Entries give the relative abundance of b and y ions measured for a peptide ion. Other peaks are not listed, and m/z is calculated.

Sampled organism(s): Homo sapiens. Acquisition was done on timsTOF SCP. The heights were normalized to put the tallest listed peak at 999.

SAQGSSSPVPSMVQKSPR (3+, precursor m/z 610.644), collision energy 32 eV
272.172 : 197 y2
287.135 : 165 b3
344.156 : 382 b4
359.204 : 452 y3
423.237 : 382 y7 2+
431.188 : 414 b5
466.753 : 496 y8 2+
487.299 : 331 y4
515.279 : 999 y9 2+
518.221 : 153 b6
564.813 : 585 y10 2+
605.253 : 274 b7
613.340 : 630 y11 2+
615.357 : 439 y5
656.856 : 312 y12 2+
700.372 : 560 y13 2+
702.305 : 344 b8
714.426 : 293 y6
743.888 : 490 y14 2+
772.398 : 662 y15 2+
932.498 : 210 y8
1029.551 : 261 y9
1225.672 : 242 y11

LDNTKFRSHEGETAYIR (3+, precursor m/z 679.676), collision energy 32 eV
444.209 : 438 b4
451.266 : 277 y3
469.733 : 445 y8 2+
522.303 : 430 y4
550.286 : 635 b9 2+
581.778 : 270 y10 2+
614.807 : 569 b10 2+
623.351 : 569 y5
643.318 : 831 b11 2+
659.829 : 423 y11 2+
707.839 : 460 b12 2+
719.372 : 430 b6
733.363 : 999 y12 2+
752.394 : 284 y6
793.882 : 306 b14 2+
797.410 : 824 y13 2+
809.415 : 262 y7
847.934 : 518 y14 2+
875.413 : 357 b15 2+
875.473 : 343 b7
938.458 : 350 y8
962.469 : 277 y16 2+
962.505 : 525 b8
1075.517 : 379 y9

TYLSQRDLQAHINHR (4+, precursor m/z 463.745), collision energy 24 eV
265.118 : 807 b2
270.156 : 893 y4 2+
312.178 : 730 y2
338.686 : 836 y5 2+
374.204 : 999 y6 2+
426.221 : 355 y3
539.305 : 951 y4
552.289 : 788 y9 2+
676.364 : 778 y5
694.369 : 432 y11 2+
737.885 : 893 y12 2+
747.401 : 355 y6
875.459 : 403 y7
1176.601 : 355 b10

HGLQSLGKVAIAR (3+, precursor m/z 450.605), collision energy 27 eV
246.156 : 139 y2
262.135 : 180 b5 2+
308.172 : 118 b3
329.224 : 201 y6 2+
357.735 : 263 y7 2+
359.240 : 228 y3
414.277 : 192 y8 2+
430.277 : 999 y4
436.230 : 284 b4
457.793 : 296 y9 2+
460.769 : 174 b9 2+
496.288 : 139 b10 2+
521.822 : 219 y10 2+
523.262 : 561 b5
529.346 : 440 y5
636.346 : 112 b6
657.441 : 145 y6
693.368 : 160 b7
714.462 : 177 y7
821.463 : 92 b8
827.546 : 130 y8
914.578 : 157 y9

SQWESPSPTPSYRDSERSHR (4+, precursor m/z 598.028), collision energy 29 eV
216.098 : 761 b2
386.196 : 999 y6 2+
399.210 : 514 y3
402.177 : 544 b3
443.710 : 633 y7 2+
531.220 : 257 b4
646.808 : 653 y10 2+
794.385 : 564 y13 2+
837.901 : 336 y14 2+
853.376 : 99 b15 2+
886.427 : 89 y15 2+
929.943 : 653 y16 2+

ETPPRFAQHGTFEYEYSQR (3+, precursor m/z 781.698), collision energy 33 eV
303.178 : 555 y2
390.210 : 133 y3
425.203 : 988 b4
464.238 : 111 b8 2+
532.767 : 932 b9 2+
553.273 : 788 y4
561.278 : 733 b10 2+
611.802 : 855 b11 2+
682.315 : 688 y5
685.336 : 522 b12 2+
708.813 : 666 y11 2+
728.373 : 377 b6
749.857 : 733 b13 2+
799.410 : 433 b7
831.389 : 999 b14 2+
845.379 : 278 y6
895.910 : 877 b15 2+
927.468 : 555 b8
974.421 : 666 y7
977.442 : 544 b16 2+
1008.472 : 566 y16 2+
1056.998 : 866 y17 2+
1064.527 : 289 b9
1107.522 : 100 y18 2+
1121.490 : 655 y8
1121.549 : 644 b10
1222.537 : 333 y9

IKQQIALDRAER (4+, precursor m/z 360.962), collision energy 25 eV
266.154 : 635 y4 2+
304.162 : 256 y2
323.667 : 658 y5 2+
375.199 : 581 y3
380.209 : 480 y6 2+
415.728 : 658 y7 2+
472.270 : 496 y8 2+
498.303 : 248 b4
536.299 : 999 y9 2+
600.328 : 496 y10 2+

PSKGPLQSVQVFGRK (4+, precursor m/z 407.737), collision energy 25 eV
303.214 : 484 y2
313.187 : 646 b3
360.235 : 504 y3
398.222 : 646 b8 2+
507.304 : 999 y4
580.345 : 272 b6
581.341 : 454 y10 2+
606.372 : 666 y5
708.404 : 323 b7
734.431 : 515 y6
795.436 : 737 b8

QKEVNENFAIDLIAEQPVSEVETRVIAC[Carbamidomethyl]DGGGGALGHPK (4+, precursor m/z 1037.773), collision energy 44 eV
340.198 : 380 y7 2+
381.224 : 611 y3
397.219 : 446 y9 2+
438.246 : 396 y4
483.244 : 421 y11 2+
530.757 : 933 b9 2+
551.330 : 702 y5
587.299 : 487 b10 2+
599.315 : 710 b5
644.812 : 636 b11 2+
655.320 : 297 y14 2+
679.389 : 99 y7
701.354 : 553 b12 2+
728.357 : 999 b6
757.896 : 487 b13 2+
793.415 : 759 b14 2+
793.432 : 438 y9
833.428 : 190 y17 2+
850.453 : 471 y10
857.936 : 405 b15 2+
947.484 : 553 y19 2+
1055.521 : 818 y21 2+
1060.506 : 561 b9
1105.055 : 545 y22 2+
1153.582 : 726 y23 2+

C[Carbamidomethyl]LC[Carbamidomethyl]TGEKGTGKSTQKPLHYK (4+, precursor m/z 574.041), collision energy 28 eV
274.122 : 714 b2
310.176 : 928 y2
434.153 : 452 b3
447.235 : 773 y3
551.306 : 880 y9 2+
560.319 : 535 y4
592.222 : 571 b5
657.372 : 999 y5
690.816 : 404 b13 2+
694.388 : 523 y12 2+
721.264 : 559 b6
722.899 : 654 y13 2+
785.467 : 951 y6
879.979 : 975 y16 2+
906.381 : 119 b8
913.525 : 155 y7
930.502 : 880 y17 2+
1014.573 : 630 y8

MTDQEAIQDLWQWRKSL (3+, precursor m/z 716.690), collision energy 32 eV
233.095 : 575 b2
348.122 : 724 b3
476.181 : 512 b4
503.330 : 587 y4
605.224 : 524 b5
616.333 : 961 y9 2+
676.261 : 712 b6
680.362 : 899 y10 2+
689.409 : 986 y5
736.904 : 999 y11 2+
772.423 : 787 y12 2+
836.944 : 699 y13 2+
900.973 : 325 y14 2+
958.487 : 787 y15 2+
1003.547 : 250 y7
1009.010 : 974 y16 2+